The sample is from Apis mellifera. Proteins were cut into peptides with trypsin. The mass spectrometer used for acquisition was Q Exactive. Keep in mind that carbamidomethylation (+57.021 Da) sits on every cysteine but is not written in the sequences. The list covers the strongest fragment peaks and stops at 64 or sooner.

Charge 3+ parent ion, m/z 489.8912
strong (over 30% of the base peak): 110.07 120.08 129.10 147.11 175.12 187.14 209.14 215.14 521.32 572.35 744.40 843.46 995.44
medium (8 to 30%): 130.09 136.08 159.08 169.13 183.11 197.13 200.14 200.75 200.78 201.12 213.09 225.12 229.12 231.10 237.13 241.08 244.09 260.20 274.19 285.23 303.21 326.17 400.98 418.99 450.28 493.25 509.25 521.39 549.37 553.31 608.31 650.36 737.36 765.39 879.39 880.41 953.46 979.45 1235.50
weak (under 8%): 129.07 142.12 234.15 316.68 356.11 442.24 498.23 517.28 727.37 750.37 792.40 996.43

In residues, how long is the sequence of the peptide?
A total of 12 residues.

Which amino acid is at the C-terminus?
That is arginine (R).

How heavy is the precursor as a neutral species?
Multiplying (m/z − 1.00728) by 3 gives a neutral mass of 1466.652 Da.

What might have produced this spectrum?
TLEEDDDEAFKR
Confidence: 0.99

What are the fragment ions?
  187.14 a2+
  120.08 imm(F)
  175.12 y1+
  995.44 y8+
  215.14 b2+
  521.32 y4+
  197.13 b2-H2O+
  650.36 y5+
  880.41 y7+
  765.39 y6+
  450.28 y3+
  1235.50 y10-H2O+
  326.17 b3-H2O+
  303.21 y2+
  316.68 y5-H2O++
  498.23 y8++

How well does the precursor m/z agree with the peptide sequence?
We calculate m/z 489.8914, so the error is -0.5 ppm.

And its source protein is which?
Large ribosomal subunit protein uL18 (552241, A0A7M7TFV0), residues 211 to 222.